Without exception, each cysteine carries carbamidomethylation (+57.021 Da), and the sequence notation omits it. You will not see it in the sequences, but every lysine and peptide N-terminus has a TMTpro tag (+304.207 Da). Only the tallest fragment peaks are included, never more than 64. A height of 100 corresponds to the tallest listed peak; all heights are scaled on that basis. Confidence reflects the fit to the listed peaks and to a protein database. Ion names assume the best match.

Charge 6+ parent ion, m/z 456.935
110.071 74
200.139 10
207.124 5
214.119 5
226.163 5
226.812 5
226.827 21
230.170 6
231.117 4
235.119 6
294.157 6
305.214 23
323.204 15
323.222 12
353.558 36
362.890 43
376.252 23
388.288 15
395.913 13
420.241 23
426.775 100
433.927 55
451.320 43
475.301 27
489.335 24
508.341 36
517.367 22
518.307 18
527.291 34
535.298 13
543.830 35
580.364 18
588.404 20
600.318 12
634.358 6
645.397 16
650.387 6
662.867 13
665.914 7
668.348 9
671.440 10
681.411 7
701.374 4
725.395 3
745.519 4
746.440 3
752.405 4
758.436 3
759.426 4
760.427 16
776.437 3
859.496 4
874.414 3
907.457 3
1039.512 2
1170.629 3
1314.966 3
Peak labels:
- 451.320: y1+
- 226.163: y1++
- 508.341: y2+
- 645.397: y3+
- 323.204: y3++
- 760.427: y4+
- 859.496: y5+
- 527.291: y7++
- 634.358: y9++
- 662.867: y10++
- 776.437: y12++
- 420.241: b1+
- 426.775: b2++
- 475.301: b3++
- 543.830: b4++
- 362.890: b4+++
- 395.913: b5+++
- 650.387: b6++
- 433.927: b6+++
- 207.124: int PH-CO
- 214.119: int VN
- 235.119: int PH
- 294.157: int GHV
- 110.071: imm. H
- 305.214: whole tag
Ranking:
1) N[+0.9840]KPHVNIGTIGHVDHGK (near certain)
Intensity explained: 65% | Bond coverage: 14 of 16 | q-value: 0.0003 | From protein: Elongation factor Tu (tuf, Q6MJ00) | Residues: 9-25 | Taxon: Bdellovibrio bacteriovorus | Observed mass: 2735.566 Da

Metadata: The proteins were cleaved with trypsin. Instrument: Orbitrap Fusion Lumos.